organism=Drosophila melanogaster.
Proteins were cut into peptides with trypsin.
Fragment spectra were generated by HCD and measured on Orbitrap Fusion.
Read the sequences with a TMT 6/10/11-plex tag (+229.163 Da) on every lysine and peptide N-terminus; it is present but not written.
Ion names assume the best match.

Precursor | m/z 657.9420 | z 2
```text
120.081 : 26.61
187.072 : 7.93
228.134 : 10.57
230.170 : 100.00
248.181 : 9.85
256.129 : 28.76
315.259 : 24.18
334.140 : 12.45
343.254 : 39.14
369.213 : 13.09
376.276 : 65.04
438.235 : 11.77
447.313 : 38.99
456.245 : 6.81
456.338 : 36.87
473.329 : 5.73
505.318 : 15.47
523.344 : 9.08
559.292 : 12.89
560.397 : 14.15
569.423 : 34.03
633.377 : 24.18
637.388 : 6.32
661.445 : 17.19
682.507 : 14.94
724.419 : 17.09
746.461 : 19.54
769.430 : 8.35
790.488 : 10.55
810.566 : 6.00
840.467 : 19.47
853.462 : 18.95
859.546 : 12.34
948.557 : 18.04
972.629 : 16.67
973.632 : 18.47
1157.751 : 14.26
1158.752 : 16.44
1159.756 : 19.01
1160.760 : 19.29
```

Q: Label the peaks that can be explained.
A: y1 = 376.28, y2 = 505.32, y3 = 633.38, y4 = 746.46, y5 = 859.55, y6 = 972.63, b1 = 343.25, b2 = 456.34, b3 = 569.42, b4 = 682.51, b5 = 810.57, a1 = 315.26, tag ion = 230.17, y6 M+1 = 973.63

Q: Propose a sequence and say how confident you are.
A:
1. ILLIQEK 99%